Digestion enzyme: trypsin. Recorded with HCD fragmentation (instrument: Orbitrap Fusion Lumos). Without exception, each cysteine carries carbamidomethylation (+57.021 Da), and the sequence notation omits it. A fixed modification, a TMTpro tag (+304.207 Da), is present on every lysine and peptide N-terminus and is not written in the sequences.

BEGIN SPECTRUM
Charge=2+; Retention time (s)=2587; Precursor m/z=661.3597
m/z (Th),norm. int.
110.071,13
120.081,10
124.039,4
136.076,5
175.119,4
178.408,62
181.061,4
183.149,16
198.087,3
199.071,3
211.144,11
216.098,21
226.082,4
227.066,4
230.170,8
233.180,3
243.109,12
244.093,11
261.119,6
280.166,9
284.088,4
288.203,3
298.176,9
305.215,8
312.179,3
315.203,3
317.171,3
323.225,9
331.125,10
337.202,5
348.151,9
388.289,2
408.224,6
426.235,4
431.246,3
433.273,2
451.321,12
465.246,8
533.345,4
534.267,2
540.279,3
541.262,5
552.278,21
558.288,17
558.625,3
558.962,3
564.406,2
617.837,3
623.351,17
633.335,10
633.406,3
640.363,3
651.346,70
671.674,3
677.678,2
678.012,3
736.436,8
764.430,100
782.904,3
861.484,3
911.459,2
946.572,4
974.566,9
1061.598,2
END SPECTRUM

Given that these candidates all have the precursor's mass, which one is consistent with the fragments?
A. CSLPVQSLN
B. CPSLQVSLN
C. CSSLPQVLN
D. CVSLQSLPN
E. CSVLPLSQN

E (CSVLPLSQN).

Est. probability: 0.99
Matched peaks: {"int(LP-CO)": 183.149, "int(SQ-H2O)": 198.087, "int(LP)": 211.144, "int(SQ)": 216.098, "y2-H2O": 243.109, "y2-NH3": 244.093, "y2": 261.119, "int(PLS-H2O)": 280.166, "int(PLS)": 298.176, "whole tag": 305.215, "y3-NH3": 331.125, "y3": 348.151, "int(PLSQ)": 426.235, "b1": 465.246, "b2-H2O": 534.267, "y5-H2O": 540.279, "y5-NH3": 541.262, "b2": 552.278, "y5": 558.288, "a3": 623.351, "b3-H2O": 633.335, "b3": 651.346, "a4": 736.436, "b4": 764.430, "b5": 861.484, "a6": 946.572, "b6": 974.566, "b7": 1061.598}